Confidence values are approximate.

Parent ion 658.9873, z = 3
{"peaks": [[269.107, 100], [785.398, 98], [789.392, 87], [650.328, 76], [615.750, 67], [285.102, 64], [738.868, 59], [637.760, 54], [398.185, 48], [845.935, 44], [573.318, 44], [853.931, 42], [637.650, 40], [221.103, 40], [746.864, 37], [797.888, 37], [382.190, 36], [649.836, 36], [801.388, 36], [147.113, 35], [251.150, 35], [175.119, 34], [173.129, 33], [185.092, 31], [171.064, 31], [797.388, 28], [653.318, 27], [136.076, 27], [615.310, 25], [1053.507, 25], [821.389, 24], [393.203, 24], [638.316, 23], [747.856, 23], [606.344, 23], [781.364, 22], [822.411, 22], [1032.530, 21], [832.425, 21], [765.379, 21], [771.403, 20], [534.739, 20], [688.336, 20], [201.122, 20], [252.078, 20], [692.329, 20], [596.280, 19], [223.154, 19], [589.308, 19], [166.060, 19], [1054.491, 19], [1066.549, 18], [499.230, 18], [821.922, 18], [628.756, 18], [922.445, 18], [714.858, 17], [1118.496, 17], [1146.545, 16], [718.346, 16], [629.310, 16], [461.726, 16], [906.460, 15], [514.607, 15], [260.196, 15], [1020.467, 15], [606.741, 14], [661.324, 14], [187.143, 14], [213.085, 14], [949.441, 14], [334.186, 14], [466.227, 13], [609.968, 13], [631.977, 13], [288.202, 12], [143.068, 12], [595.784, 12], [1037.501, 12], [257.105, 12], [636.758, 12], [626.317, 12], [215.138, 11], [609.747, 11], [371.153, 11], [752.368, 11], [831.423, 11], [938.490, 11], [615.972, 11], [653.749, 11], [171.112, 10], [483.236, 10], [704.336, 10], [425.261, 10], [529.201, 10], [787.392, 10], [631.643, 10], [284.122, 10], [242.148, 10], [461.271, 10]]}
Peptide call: MHITP(ox)ESLQHPN(deam)GLPMR (0.60); M(ox)HITPESLQHPN(deam)GLPMR (0.40)
Same sequence; the site is what is uncertain.
From protein: Uncharacterized protein (WBGene00104946, A0A8R1YFW3)
Protein positions: 1721-1737
Species: Pristionchus pacificus
Peaks accounted for under the best match: 175.119 = y1 | 269.107 = b2 | 382.190 = b3 | 393.203 = y7^2 | 461.726 = y8^2 | 483.236 = b4 | 573.318 = y5 | 595.784 = b10^2 | 596.280 = b5 | 615.310 = y16^3 | 653.318 = p-17^3 | 688.336 = y6 | 746.864 = y13^2 | 785.398 = y7 | 797.388 = y14^2 | 797.888 = y14^2 13C | 853.931 = y15^2 | 922.445 = y8 | 1053.507 = b9

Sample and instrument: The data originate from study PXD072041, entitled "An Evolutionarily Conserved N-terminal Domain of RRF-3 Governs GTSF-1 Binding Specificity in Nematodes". The study's record names Caenorhabditis briggsae and Pristionchus pacificus. The study tests whether the nematode GTSF-1 binds the RNA-dependent RNA polymerase RRF-3, rather than PIWI, across nematode species, and maps the binding domain. Immunoprecipitation with mass spectrometry of GTSF-1 from gravid adult lysates of C. briggsae and P. pacificus was compared with rabbit IgG control pull-downs or gtsf-1 deletion animals, with 4 biological replicates. Sample details: material: whole animals (gravid adults); genotype: wild type; treatment: IgG control (rabbit IgG); time: adult; extract: immunoprecipitation. Peptides were generated by digestion with trypsin. Recorded with HCD fragmentation (instrument: Q Exactive Plus).